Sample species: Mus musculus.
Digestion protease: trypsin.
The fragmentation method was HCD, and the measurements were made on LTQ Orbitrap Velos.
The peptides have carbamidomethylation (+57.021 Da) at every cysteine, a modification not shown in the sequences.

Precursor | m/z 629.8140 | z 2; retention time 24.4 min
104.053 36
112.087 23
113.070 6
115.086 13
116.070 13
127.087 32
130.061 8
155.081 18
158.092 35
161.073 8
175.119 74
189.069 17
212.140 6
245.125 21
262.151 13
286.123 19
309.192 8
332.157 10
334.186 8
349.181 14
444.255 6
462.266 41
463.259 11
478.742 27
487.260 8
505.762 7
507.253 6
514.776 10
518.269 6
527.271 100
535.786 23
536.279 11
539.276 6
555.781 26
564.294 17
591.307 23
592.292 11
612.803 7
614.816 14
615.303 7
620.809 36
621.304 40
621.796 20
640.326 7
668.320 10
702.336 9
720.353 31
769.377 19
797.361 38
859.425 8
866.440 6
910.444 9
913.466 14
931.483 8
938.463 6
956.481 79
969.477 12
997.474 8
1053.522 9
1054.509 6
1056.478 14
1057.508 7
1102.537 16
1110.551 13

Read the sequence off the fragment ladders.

Given a precursor m/z of 629.8140 and a charge of 2+, the neutral mass equals 1257.613 Da.

Beginning at water plus a proton (19.018), read the y ions from the C-terminus:
y1 175.119: +156.101 = R
y2 262.151: +87.032 = S
y3 349.181: +87.030 = S
y4 462.266: +113.085 = L/I
y5 591.307: +129.041 = E
y6 720.353: +129.046 = E
What is left from the last y ion to MH+: 538.27 = an unresolved gap

Reading from the N-terminal end, the b series starts at a proton (1.007):
b2 189.069: +188.062 = a gap (could be G + M, or S + T, in either order)
b3 286.123: +97.054 = P
b5 539.276: +253.153 = a gap (could be P + R, in either order)
b6 668.320: +129.044 = E
b7 797.361: +129.041 = E
b8 910.444: +113.083 = L/I
b9 997.474: +87.030 = S
Mass difference, last b ion to MH+ minus H2O: 243.14 = a gap (could be D + K, or R + S, in either order)

Sequence with mass gaps: <188.062>P<253.153>EELSSR. L = Leu or Ile.

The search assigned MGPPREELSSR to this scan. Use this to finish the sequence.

188.062 Da is MG, whose residues add up to 188.062.
253.153 Da is PR, whose residues add up to 253.154.
Peptide mass: 1257.614 Da (calculated).

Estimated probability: 0.99
Assigned peaks: 527.271 = y9-NH3^2, 956.481 = y8-NH3, 175.119 = y1, 462.266 = y4, 621.304 = prec-NH3^2, 797.361 = b7, 620.809 = prec-H2O^2, 104.053 = immonium M, 158.092 = y1-NH3, 127.087 = internal-GP-CO, 720.353 = y6, 478.742 = y8-NH3^2, 555.781 = y10-NH3^2, 535.786 = y9^2, 591.307 = y5, 112.087 = immonium R-NH3, 245.125 = y2-NH3, 286.123 = b3, 155.081 = internal-GP, 189.069 = b2, 564.294 = y10^2, 349.181 = y3, 262.151 = y2, 1110.551 = y10-NH3, 969.477 = a9, 332.157 = y3-NH3, 668.320 = b6, 910.444 = b8, 1053.522 = y9-NH3, 702.336 = y6-H2O, 161.073 = a2, 997.474 = b9, 859.425 = y7-NH3, 487.260 = y8^2, 640.326 = a6, 539.276 = b5, 444.255 = y4-H2O